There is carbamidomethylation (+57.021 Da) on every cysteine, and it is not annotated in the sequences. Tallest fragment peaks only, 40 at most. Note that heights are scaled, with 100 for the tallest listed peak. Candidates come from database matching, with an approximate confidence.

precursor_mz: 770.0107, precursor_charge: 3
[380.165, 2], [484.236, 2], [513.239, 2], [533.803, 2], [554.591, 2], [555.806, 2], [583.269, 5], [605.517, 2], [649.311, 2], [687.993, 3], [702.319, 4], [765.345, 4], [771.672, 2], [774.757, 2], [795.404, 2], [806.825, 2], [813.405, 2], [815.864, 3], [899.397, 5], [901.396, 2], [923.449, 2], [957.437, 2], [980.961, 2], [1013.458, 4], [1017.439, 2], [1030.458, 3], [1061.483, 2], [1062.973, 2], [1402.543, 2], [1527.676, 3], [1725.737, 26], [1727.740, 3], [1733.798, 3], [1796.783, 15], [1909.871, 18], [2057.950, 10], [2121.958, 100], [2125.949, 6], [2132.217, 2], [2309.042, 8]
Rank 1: GEPDIAPEM[+15.9949]WSNSM[+15.9949]REALDK (confidence 60%)
What each peak is: 1725.74 [y14+], 1796.78 [y15+], 1909.87 [y16+], 2121.96 [y18+], 1061.48 [y18++], 583.27 [b6+], 2057.95 [y18-CH4SO+]

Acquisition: Digestion of the proteins employed trypsin. Measurements were performed with timsTOF Pro as the instrument.